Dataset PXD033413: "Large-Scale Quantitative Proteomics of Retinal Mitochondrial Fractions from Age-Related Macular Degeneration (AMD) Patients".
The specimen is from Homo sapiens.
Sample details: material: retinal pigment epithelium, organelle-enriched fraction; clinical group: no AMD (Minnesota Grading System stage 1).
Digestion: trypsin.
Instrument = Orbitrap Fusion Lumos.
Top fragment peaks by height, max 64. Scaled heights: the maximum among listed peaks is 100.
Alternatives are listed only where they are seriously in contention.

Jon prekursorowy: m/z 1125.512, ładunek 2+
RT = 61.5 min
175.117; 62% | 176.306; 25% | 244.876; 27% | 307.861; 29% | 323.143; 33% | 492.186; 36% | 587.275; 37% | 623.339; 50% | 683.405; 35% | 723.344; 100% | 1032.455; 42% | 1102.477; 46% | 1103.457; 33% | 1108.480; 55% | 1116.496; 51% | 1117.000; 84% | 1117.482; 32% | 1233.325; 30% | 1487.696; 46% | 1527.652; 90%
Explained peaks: 175.117 (y1), 723.344 (y6), 1102.477 (y9), 1032.455 (y16^2+), 587.275 (b5), 1527.652 (b12), 1116.496 (prec-H2O^2+), 1117.000 (prec-NH3^2+)
Best match: VSREDFEWVYTDQPHADR
Certainty: 90%
Modified residues: none | Calculated monoisotopic mass: 2249.0138 Da | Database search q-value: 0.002 | Source protein: Sphingolipid delta(4)-desaturase DES1 (DEGS1, O15121) | Protein's organism: Homo sapiens | Observed mass: 2249.009 Da | Order not shown by the fragments: V1-S2, R3-D5, F6-V9, Y10-D12, Q13-D17